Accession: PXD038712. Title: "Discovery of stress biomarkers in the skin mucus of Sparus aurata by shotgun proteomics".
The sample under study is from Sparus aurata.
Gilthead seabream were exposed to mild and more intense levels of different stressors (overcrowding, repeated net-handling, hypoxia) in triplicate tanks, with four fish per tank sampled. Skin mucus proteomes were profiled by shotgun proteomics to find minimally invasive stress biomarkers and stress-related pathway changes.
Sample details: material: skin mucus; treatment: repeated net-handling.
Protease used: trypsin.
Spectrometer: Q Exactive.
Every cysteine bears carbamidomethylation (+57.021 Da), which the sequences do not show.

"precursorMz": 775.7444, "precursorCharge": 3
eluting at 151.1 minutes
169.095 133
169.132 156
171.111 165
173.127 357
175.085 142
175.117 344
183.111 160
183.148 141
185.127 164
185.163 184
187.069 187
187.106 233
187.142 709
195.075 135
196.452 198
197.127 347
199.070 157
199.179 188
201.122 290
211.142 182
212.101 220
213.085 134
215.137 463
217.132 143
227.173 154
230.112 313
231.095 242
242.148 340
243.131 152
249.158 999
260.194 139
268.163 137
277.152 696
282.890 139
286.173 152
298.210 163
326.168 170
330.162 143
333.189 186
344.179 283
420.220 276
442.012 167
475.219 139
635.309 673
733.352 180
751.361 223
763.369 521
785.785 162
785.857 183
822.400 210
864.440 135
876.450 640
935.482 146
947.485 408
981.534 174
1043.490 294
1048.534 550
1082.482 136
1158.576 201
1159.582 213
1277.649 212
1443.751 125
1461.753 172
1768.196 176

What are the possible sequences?
LYMTELIALTQTALQSQSWK
Chance of being right: 0.99

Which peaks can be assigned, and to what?
185.127: int(IA), 187.142: int(LT-CO), 197.127: int(LT-H2O), 199.179: int(LI-CO), 212.101: int(TQ-H2O), 213.085: int(TE-H2O), 215.137: int(LT), 227.173: int(LI), 230.112: int(TQ), 231.095: int(TE), 242.148: int(LQ), 243.131: int(EL), 249.158: a2, 268.163: int(ALT-H2O), 277.152: b2, 286.173: int(ALT), 298.210: int(LIA), 326.168: int(TEL-H2O), 333.189: y2, 344.179: int(TEL), 420.220: y3, 475.219: int(MTEL), 635.309: y5, 733.352: b6-H2O, 751.361: b6, 763.369: y6, 864.440: b7, 876.450: y7, 935.482: b8, 947.485: y8, 1048.534: y9, 1158.576: y10-H2O, 1159.582: y10-H2O 13C, 1277.649: y11, 1443.751: y13-H2O, 1461.753: y13

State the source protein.
Ecm29 proteasome adaptor and scaffold (ECPAS, A0A671YEI5), residues 1515 to 1534.